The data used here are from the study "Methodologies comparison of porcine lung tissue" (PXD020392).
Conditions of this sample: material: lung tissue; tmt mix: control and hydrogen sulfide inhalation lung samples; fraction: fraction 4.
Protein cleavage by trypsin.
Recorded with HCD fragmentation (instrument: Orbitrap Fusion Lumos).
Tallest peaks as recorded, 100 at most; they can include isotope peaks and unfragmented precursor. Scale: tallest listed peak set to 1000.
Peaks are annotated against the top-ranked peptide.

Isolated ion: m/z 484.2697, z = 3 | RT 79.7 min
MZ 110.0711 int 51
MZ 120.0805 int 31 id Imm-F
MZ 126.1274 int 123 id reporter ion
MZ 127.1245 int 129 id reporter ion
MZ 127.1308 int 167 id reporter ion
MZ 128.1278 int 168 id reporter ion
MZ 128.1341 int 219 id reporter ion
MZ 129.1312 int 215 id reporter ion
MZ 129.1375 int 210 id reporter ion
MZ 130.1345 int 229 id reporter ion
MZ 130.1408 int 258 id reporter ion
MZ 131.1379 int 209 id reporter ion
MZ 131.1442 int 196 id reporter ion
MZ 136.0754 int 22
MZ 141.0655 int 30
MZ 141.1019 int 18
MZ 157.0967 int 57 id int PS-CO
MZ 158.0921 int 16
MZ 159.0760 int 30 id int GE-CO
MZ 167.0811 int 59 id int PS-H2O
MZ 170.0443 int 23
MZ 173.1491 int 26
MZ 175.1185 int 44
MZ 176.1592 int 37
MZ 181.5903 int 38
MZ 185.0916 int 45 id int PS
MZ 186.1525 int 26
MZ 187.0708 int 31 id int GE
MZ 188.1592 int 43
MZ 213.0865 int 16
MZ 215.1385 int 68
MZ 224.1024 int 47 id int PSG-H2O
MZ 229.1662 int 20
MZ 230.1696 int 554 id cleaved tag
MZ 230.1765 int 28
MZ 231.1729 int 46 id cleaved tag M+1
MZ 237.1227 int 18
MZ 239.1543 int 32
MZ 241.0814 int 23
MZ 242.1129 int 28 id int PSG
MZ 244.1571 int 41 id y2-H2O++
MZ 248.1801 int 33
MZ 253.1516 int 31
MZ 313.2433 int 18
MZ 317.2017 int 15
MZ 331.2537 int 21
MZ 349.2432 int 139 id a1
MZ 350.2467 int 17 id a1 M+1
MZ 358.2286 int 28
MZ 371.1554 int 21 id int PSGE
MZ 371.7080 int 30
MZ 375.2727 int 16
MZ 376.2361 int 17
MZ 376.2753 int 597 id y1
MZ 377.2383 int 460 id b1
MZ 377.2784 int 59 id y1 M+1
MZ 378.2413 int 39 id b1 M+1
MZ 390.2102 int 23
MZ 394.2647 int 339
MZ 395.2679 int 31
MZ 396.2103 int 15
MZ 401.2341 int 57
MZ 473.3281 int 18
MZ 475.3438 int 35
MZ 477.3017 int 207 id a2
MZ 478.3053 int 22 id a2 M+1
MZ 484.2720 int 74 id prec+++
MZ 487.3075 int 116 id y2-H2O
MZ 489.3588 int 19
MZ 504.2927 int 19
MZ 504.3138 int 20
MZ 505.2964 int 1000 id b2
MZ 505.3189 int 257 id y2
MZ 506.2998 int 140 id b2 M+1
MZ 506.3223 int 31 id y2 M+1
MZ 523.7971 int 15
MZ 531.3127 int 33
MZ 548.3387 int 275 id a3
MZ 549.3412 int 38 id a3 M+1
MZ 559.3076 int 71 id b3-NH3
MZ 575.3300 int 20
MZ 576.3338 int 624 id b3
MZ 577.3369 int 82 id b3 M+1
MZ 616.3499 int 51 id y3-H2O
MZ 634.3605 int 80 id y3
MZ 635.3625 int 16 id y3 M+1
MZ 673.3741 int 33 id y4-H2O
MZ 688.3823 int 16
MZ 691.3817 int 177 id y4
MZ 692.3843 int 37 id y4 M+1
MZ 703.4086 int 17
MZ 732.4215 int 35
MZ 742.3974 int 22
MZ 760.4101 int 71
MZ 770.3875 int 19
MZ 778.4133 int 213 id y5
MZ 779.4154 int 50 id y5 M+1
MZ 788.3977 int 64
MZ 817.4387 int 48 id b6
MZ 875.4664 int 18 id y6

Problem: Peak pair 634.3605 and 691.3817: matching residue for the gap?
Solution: For a gap of 57.0212, the match is glycine (G), with residue mass 57.0215.

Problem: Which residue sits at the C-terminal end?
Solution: Lysine (K).

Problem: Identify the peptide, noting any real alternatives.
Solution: [TMT6plex]-FQAPSGEEK[TMT6plex]
Conf.: 0.99
Other contenders: none in contention